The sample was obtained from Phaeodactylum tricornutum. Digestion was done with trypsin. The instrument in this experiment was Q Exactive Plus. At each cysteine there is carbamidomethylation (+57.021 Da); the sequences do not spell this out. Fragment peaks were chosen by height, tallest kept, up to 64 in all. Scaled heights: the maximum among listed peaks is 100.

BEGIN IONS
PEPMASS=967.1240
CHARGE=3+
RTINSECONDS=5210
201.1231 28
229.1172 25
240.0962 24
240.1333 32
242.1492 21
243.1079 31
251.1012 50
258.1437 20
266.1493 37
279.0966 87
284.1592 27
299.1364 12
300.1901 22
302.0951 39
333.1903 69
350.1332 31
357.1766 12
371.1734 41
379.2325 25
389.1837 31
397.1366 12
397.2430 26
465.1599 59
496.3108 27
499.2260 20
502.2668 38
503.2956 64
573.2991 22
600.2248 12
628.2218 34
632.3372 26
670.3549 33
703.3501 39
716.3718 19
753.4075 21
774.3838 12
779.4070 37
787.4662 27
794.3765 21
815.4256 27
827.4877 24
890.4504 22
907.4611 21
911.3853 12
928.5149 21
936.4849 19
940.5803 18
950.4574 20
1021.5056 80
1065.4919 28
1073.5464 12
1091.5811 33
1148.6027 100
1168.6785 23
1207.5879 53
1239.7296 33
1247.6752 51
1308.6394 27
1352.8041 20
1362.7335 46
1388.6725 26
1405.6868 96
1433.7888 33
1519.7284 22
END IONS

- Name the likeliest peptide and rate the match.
  YDADYPVSIVEQNPTWNQFEGLWK [confident]

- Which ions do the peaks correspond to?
  - internal-SI, 201.1231
- internal-VE, 229.1172
- internal-QN, 243.1079
- a2, 251.1012
- internal-PVS-H2O, 266.1493
- b2, 279.0966
- internal-PVS, 284.1592
- internal-VSI, 300.1901
- internal-DAD, 302.0951
- y2, 333.1903
- b3, 350.1332
- internal-VEQ, 357.1766
- internal-PVSI, 397.2430
- b4, 465.1599
- internal-PVSIV, 496.3108
- internal-NPTW, 499.2260
- y4, 503.2956
- a5, 600.2248
- b5, 628.2218
- y5, 632.3372
- y11²⁺, 703.3501
- y6, 779.4070
- y7, 907.4611
- y8, 1021.5056
- y9, 1207.5879
- y10, 1308.6394
- y11, 1405.6868
- y12, 1519.7284